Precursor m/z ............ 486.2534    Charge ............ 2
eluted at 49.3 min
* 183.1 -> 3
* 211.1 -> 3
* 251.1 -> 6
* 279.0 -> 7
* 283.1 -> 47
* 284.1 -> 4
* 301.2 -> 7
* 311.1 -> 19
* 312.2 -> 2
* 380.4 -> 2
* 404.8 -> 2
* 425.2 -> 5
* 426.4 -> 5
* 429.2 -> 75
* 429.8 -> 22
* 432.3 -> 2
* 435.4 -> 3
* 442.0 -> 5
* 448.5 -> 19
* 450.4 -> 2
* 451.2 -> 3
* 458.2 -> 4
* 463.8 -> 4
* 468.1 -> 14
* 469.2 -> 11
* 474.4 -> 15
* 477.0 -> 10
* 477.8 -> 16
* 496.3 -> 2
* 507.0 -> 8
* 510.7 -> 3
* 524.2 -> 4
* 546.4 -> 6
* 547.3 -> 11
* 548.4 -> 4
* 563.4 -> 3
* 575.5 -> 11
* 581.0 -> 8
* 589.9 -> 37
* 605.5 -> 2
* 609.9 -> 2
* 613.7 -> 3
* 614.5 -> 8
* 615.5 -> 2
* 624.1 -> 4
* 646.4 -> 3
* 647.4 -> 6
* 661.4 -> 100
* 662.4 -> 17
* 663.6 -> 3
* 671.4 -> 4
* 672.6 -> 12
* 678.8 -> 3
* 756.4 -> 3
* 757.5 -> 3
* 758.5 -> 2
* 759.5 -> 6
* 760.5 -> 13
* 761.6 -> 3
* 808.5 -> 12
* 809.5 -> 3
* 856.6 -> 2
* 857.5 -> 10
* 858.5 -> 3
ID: YFNVFGPK 99%
Mods: none
Chemical formula: C49H66N10O11
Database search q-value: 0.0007
Measured neutral mass: 970.492 Da
Order not shown by the fragments: G6-K8
Matched peaks:
- a2+, 283.1
- y3+, 301.2
- b2+, 311.1
- b3+, 425.2
- y4+, 448.5
- a4+, 496.3
- b4+, 524.2
- y5+, 547.3
- y5+ 13C, 548.4
- y6+, 661.4
- y6+ 13C, 662.4
- b5+, 671.4
- y7+, 808.5
- y7+ 13C, 809.5

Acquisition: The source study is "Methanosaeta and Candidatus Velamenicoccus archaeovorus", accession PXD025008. The sample: run type: fraction series; organism: Methanosaeta and Candidatus Velamenicoccus archaeovorus (enrichment culture); material: cells; medium: methanogenic medium with limonene as carbon source; extract: 10 000 S pellet (10kS cells); fraction: gel slice 01. Proteolytic enzyme: trypsin. The measurements used LTQ Orbitrap Velos as the mass spectrometer and CID for fragmentation. Fragment masses are of low resolution, good to about 0.5 m/z.